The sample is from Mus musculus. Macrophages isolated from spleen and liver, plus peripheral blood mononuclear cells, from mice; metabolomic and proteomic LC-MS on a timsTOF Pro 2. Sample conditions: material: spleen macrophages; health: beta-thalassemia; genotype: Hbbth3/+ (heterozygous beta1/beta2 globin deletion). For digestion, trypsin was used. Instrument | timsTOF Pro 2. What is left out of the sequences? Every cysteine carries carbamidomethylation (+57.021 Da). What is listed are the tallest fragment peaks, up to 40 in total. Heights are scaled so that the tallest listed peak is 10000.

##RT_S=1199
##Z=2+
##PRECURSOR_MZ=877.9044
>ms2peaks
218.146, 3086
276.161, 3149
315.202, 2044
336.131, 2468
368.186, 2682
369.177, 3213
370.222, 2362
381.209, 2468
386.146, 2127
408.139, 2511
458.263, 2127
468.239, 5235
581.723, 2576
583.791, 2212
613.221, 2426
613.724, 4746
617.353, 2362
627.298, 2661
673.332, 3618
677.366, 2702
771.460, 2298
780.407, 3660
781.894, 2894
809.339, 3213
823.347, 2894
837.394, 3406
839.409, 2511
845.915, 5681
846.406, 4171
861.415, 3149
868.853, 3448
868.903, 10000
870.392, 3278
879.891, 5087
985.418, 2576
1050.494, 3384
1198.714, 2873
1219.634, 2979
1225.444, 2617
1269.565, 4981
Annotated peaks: 276.161 -> y2 +TR | 985.418 -> y7 | 1269.565 -> y10 +GNL | 369.177 -> b3-H2O | 468.239 -> b4-H2O | 845.915 -> precursor-CH4SO²⁺ | 868.903 -> precursor-H2O²⁺
Assignment: EKEVGNLYDM(+15.99)FHTR (0.60)
Measured neutral mass: 1753.794 Da